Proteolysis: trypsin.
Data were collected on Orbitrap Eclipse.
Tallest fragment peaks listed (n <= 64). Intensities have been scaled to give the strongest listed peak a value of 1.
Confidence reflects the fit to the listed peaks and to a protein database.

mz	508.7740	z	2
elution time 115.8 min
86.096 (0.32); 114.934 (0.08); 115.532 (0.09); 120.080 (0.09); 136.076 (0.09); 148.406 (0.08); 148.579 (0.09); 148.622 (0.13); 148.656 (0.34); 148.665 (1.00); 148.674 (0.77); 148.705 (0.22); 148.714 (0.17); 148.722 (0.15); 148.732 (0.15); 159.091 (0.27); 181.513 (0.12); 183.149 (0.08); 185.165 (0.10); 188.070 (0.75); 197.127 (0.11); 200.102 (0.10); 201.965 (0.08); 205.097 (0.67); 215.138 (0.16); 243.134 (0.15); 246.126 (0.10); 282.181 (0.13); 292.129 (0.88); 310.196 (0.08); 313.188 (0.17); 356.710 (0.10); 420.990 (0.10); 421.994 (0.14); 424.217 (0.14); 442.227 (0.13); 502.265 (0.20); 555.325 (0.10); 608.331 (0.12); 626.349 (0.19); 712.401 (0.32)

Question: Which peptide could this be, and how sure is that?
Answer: EIAQLAVSW
Assignment confidence: secure

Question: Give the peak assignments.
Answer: 292.129 (y2); 205.097 (y1); 86.096 (L/I immonium); 159.091 (W immonium); 626.349 (b6); 313.188 (int. IAQ); 215.138 (a2); 243.134 (b2); 424.217 (b4-H2O); 442.227 (b4); 608.331 (b6-H2O)